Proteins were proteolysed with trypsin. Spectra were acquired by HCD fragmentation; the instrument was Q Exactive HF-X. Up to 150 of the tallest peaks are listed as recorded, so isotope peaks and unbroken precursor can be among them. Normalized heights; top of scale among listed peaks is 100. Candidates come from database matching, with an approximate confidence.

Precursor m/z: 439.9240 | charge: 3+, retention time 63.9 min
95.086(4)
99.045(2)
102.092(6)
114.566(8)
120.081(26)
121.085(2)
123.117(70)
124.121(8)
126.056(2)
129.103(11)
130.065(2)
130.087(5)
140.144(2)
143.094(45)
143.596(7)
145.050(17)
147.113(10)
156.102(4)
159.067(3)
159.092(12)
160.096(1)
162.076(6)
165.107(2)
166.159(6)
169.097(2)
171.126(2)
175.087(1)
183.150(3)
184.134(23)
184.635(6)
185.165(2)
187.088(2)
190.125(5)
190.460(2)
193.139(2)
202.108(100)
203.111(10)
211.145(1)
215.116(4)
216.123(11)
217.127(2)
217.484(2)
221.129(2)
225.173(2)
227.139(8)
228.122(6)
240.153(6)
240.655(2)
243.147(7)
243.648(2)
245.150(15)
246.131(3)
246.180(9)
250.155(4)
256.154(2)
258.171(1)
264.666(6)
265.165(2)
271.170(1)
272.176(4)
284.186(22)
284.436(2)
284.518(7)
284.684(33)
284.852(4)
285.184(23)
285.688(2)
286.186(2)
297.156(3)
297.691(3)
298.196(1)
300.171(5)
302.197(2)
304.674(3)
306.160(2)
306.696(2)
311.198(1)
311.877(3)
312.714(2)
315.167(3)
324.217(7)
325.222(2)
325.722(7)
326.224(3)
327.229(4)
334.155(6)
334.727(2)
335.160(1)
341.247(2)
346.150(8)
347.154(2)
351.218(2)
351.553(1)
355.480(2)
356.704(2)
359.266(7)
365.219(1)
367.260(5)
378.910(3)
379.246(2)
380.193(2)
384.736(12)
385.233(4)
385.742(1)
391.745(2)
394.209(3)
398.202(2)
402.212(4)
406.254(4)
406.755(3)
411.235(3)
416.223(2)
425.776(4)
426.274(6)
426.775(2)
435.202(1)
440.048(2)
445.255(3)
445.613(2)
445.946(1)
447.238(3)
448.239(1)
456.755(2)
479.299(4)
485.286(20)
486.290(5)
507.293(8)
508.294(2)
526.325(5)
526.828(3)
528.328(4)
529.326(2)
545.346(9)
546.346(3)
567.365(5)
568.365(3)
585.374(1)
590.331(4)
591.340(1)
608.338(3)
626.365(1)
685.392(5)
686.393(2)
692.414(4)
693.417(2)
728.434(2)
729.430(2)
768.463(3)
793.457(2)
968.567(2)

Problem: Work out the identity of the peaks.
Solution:
120.08 imm(F)
121.09 imm(F) 13C
129.10 y1-H2O
130.09 y1-NH3
147.11 y1
159.09 imm(W)
160.10 imm(W) 13C
246.18 y2
264.67 y4-NH3²⁺
265.17 y4-NH3²⁺ 13C
297.16 b3-H2O
304.67 b6-H2O²⁺
315.17 b3
359.27 y3
394.21 b4-H2O
507.29 b5-H2O
508.29 b5-H2O 13C
545.35 y4
546.35 y4 13C
608.34 b6-H2O
692.41 y5
693.42 y5 13C
793.46 y6

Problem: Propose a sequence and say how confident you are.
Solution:
* EGKPITFWLVK | high, 99%